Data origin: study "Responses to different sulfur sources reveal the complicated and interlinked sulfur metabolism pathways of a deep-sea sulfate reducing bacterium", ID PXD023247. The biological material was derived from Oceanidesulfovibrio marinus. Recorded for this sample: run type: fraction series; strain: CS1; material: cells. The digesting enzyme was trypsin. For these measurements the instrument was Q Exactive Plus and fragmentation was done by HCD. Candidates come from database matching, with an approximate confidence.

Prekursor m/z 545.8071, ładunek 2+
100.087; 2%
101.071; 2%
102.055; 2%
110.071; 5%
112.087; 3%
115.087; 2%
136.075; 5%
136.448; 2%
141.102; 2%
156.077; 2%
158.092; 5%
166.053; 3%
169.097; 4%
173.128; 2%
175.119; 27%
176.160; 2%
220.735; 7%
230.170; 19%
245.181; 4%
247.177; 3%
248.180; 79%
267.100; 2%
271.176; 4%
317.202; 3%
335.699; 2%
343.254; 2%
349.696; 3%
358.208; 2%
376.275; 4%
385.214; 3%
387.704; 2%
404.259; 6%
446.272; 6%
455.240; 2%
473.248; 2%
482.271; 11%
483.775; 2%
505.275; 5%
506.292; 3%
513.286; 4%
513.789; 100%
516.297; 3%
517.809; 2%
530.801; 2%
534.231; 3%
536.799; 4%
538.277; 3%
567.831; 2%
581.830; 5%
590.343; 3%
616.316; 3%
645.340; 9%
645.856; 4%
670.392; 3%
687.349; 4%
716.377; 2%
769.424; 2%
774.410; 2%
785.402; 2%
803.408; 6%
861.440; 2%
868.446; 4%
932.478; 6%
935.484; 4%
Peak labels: {"y1 +R": 175.119, "y4 +ASL": 446.272, "y7 +AQE": 774.410, "y7(2+)": 387.704, "b1 +(+229.16)-S": 317.202, "b3 +AQ": 516.297, "b4 +E": 645.340, "b5 +A": 716.377, "b6 +S": 803.408, "y1-17": 158.092, "y2-17": 271.176, "y3-17": 358.208, "b6-18": 785.402, "precursor-18(2+)": 536.799, "imm. Q": 101.071, "imm. E": 102.055, "imm. R-17": 112.087, "tag ion": 230.170}
Possible sequences:
- (+229.16)-SAQEASLR (confidence 99%)
Molecular formula: C42[13C]4H80N13[15N]O16
Theoretical neutral mass: 1089.5981 Da
Organism: Oceanidesulfovibrio marinus